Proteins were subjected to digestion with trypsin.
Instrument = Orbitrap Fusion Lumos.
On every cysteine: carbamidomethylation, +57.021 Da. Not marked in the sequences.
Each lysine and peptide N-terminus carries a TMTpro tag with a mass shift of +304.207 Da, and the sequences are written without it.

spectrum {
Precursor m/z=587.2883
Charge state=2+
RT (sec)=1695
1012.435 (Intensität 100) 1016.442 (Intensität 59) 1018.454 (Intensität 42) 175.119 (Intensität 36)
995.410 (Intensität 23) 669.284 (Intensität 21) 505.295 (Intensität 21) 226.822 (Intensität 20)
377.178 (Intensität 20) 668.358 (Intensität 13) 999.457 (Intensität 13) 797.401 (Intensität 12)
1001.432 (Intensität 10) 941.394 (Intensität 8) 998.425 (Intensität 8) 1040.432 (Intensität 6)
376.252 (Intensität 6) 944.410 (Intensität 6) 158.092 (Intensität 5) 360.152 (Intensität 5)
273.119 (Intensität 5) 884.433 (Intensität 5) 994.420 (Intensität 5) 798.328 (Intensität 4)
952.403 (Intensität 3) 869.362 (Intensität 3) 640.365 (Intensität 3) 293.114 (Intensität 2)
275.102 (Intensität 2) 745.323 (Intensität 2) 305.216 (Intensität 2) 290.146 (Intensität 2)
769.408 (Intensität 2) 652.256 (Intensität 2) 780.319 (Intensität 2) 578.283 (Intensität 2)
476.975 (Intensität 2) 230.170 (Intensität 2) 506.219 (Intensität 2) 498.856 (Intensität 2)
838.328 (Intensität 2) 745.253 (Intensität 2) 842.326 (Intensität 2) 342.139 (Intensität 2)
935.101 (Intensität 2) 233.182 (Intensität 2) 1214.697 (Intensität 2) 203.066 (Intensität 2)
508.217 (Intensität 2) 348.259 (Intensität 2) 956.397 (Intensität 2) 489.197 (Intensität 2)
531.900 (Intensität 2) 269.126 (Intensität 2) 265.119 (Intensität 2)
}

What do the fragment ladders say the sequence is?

Precursor at m/z 587.2883 and 2+, hence neutral mass 1172.562 Da.

y ladder, read from the C-terminal end, beginning with water plus a proton (19.018):
y1 175.119: +156.101 = R
y2 290.146: +115.027 = D
y3 377.178: +87.032 = S
y4 506.219: +129.041 = E
y5 669.284: +163.065 = Y
y6 798.328: +129.044 = E
From the last y ion to the intact peptide (MH+): 375.24 = A with the terminal +304.21

b series from the N-terminal end, starting value H+ (1.007):
b1 376.252: +375.245 = A with the terminal +304.21
b2 505.295: +129.043 = E
b3 668.358: +163.063 = Y
b4 797.401: +129.043 = E
b5 884.433: +87.032 = S
b6 999.457: +115.024 = D
Final b -> MH+ less water: 156.10 = R

Assigned peptide AEYESDR, theoretical mass 1172.563 Da.

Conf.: 99%
Peak assignments: 158.092 [y1-NH3], 175.119 [y1], 273.119 [y2-NH3], 290.146 [y2], 305.216 [intact tag], 348.259 [a1], 360.152 [y3-NH3], 376.252 [b1], 377.178 [y3], 489.197 [y4-NH3], 505.295 [b2], 506.219 [y4], 578.283 [precursor-H2O++], 640.365 [a3], 652.256 [y5-NH3], 668.358 [b3], 669.284 [y5], 769.408 [a4], 780.319 [y6-H2O], 797.401 [b4], 798.328 [y6], 884.433 [b5], 999.457 [b6]